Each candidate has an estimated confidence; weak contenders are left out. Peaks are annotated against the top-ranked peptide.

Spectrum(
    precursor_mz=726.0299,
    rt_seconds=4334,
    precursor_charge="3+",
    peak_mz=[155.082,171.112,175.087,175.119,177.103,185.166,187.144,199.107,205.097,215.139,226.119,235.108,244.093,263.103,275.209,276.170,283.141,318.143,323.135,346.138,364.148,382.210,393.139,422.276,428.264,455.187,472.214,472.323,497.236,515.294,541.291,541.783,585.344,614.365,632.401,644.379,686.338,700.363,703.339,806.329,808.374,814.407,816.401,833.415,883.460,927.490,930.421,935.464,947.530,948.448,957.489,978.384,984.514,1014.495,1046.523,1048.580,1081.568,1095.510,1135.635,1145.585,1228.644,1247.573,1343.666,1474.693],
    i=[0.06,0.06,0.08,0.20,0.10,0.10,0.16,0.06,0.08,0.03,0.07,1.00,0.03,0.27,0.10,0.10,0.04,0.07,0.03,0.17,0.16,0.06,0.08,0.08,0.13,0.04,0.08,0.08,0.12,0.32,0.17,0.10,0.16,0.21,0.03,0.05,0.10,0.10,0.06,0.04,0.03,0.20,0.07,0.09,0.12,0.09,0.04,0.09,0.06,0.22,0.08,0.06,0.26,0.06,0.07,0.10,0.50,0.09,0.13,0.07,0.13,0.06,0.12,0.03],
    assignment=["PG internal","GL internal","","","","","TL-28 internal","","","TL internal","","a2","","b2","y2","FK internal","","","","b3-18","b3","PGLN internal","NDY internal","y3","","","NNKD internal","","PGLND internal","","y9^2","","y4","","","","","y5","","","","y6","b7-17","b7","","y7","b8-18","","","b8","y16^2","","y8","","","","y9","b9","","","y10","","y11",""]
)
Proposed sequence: DFTLNNKDFPGLNDYFKK 0.99
Monoisotopic mass: 2175.0637 Da | Precursor mass error: +1.9 ppm | Intensity explained: 63% | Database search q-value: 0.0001 | Source protein: Maltase (DPMN_083432, A0A9D3Y8W0) | Residues: 1353-1370 | Observed mass: 2175.068 Da | Residues whose order the peaks leave open: D1-F2, L4-K7

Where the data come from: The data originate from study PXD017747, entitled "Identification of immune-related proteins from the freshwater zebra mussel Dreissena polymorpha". The analysed material came from Dreissena polymorpha. The study looks for immune proteins of the zebra mussel Dreissena polymorpha by exposing pooled hemolymph ex vivo for 4 h to the protozoan Cryptosporidium parvum or to RNA poly I:C (a virus mimic), against unexposed controls. Hemocytes and plasma were analysed separately by label-free shotgun proteomics, with five replicates per condition and compartment. Digestion protease: trypsin. Instrument: Q Exactive HF.